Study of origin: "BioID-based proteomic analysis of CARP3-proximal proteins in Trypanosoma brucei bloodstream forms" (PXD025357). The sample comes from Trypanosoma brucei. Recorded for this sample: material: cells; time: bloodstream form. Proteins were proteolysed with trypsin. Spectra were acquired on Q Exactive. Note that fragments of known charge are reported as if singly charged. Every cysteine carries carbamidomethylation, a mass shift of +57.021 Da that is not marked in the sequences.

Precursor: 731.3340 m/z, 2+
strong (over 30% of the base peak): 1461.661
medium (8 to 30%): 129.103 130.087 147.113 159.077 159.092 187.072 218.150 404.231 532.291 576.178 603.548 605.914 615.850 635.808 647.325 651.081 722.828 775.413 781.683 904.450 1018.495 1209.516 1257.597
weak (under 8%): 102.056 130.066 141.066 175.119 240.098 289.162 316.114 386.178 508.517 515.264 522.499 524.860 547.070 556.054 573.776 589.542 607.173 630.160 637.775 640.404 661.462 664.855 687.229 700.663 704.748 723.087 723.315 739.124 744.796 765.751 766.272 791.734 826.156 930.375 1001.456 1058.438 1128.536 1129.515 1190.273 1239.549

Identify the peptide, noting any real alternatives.
GEEQNEKDQWAK [high, 99%]

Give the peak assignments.
102.06 (imm E), 129.10 (y1-H2O), 130.09 (y1-NH3), 147.11 (y1), 159.08 (a2), 159.09 (imm W), 187.07 (b2), 218.15 (y2), 316.11 (b3), 404.23 (y3), 515.26 (y4-NH3), 532.29 (y4), 573.78 (y9²⁺), 647.33 (y5), 722.83 (precursor-NH3²⁺), 775.41 (y6), 904.45 (y7), 930.38 (b8), 1001.46 (y8-NH3), 1018.50 (y8), 1058.44 (b9), 1128.54 (y9-H2O), 1129.52 (y9-NH3), 1257.60 (y10-H2O), 1461.66 (precursor)